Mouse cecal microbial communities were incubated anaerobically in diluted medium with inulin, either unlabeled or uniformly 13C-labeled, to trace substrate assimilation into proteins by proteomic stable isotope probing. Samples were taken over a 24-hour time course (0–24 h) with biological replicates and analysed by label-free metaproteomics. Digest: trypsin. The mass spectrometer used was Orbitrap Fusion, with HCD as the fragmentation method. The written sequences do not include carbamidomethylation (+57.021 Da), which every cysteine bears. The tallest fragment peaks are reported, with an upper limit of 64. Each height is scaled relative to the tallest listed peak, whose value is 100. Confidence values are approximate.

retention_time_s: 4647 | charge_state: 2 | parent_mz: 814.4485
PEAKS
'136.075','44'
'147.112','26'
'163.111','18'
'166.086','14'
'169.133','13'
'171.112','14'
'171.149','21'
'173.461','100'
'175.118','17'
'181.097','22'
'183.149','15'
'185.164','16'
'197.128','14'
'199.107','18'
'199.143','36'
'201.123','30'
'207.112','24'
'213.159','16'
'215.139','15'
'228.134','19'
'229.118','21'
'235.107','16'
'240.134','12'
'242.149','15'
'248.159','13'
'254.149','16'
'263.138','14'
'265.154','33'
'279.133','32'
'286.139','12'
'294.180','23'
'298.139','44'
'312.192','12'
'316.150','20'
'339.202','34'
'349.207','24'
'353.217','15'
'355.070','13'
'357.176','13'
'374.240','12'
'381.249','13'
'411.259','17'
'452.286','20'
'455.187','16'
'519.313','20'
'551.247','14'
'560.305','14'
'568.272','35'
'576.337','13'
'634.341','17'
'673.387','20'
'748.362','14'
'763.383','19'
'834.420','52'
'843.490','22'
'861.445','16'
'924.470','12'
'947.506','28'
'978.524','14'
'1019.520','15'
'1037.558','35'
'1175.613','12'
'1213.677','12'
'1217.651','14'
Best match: DSLVEQIAVIGENLK - high
Elemental formula: C71H122N18O25 | Calculated monoisotopic mass: 1626.8829 Da | Mass error: -0.2 ppm | Order taken from the database: D1-L3, E5-I7, A8-V9, G11-E12, N13-L14
What each peak is: y1 (147.11), y3 (374.24), y5 (560.31), y6 (673.39), y8 (843.49), y11 (1213.68), b3 (316.15), b3-H2O (298.14)